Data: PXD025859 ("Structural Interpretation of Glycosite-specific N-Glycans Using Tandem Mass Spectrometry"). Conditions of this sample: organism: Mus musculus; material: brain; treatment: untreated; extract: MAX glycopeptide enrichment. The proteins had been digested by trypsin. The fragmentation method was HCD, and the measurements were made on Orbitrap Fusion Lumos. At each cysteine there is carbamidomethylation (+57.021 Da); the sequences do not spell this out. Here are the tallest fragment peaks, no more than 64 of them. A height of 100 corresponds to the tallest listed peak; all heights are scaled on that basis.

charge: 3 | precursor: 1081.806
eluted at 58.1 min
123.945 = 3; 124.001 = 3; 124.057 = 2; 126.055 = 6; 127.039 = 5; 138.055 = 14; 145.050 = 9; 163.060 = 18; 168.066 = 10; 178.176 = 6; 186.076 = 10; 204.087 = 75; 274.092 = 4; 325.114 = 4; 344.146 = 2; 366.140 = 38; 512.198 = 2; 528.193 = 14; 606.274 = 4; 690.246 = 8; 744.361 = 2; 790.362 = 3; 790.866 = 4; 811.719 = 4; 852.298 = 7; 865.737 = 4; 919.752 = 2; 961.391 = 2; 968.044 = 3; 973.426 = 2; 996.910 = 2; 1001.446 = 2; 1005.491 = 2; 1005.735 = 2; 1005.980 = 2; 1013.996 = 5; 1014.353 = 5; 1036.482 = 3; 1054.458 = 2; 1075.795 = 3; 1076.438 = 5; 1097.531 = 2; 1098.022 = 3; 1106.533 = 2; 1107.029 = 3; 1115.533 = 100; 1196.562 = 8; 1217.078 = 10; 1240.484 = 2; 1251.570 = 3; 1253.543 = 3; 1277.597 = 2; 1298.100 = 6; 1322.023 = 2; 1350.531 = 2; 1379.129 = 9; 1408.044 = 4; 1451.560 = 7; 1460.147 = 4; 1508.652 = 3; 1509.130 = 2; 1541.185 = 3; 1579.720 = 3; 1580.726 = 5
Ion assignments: {"y5": 606.27, "y9": 1036.48, "y11": 1251.57, "y15": 1579.72, "y15++": 790.36, "b17++": 961.39, "b18++": 996.91, "prec-H2O+++": 1075.80, "y15++ M+1": 790.87, "y15 M+1": 1580.73}
Best match: ETTYMEQSHEELGEAGEASQTETVSEENK, low
Precursor neutral mass: 3242.396 Da